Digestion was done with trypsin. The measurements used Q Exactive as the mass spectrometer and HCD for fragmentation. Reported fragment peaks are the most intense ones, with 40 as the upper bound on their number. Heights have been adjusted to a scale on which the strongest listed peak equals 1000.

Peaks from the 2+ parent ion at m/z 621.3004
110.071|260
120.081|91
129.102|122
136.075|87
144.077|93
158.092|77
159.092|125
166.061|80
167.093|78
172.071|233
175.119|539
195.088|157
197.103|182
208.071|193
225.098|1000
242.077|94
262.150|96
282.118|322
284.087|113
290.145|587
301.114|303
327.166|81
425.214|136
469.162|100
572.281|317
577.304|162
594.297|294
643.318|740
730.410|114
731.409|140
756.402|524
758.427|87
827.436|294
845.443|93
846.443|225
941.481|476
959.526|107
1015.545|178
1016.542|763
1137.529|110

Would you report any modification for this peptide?
None.

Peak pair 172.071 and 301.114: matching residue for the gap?
The gap is 129.043, which matches glutamate (E), residue mass 129.043.

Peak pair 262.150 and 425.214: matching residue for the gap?
Observed 163.064, residue mass 163.063, matched to tyrosine (Y).

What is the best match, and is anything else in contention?
NGENALAFYSR (prob. 0.99)

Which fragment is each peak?
y1	175.119
y2	262.150
y3	425.214
y4	572.281
y5	643.318
y6	756.402
y7	827.436
y8	941.481
b2	172.071
b3	301.114
y1-NH3	158.092
b3-NH3	284.087
b5-NH3	469.162
a2	144.077
Imm-F	120.081
Imm-Y	136.075

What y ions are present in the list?
y1, y2, y3, y4, y5, y6, y7 and y8.

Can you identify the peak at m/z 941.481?
m/z 941.481 represents y8, namely the last 8 residues (NALAFYSR), charge 1+.

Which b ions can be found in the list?
b2 and b3.

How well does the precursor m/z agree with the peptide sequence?
The calculated value is m/z 621.2991, and the resulting error is +2.1 ppm.